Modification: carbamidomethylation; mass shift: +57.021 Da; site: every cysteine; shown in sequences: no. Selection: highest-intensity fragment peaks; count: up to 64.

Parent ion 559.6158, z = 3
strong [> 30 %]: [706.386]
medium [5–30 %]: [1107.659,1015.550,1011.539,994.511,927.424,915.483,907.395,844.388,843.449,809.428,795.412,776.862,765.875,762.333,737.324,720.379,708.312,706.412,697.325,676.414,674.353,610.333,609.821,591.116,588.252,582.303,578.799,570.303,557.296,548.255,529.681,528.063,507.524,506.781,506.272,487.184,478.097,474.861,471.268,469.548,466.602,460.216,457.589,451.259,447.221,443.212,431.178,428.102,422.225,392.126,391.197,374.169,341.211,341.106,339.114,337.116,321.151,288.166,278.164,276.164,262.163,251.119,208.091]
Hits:
  TQTFSTPAHPSALYR, probability 90%
Modifications: none; Molecular formula: C75H113N21O23; Calculated mass: 1675.8318 Da; Precursor mass error: -3.7 ppm; Matched intensity: 28%; Cleavages seen: 4 of 14; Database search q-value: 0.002
Fragment assignments:
451.26	y3
706.39	y6
843.45	y7
422.23	y7(2+)
1011.54	y9
506.27	y9(2+)
321.15	y2-17
994.51	y9-17
460.22	b4-18

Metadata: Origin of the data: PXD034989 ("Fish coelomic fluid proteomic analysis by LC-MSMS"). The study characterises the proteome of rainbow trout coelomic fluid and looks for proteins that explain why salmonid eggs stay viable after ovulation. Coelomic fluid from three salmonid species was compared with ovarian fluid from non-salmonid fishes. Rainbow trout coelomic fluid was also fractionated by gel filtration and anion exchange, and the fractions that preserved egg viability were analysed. The proteins had been digested by trypsin. The spectra were recorded on timsTOF Pro.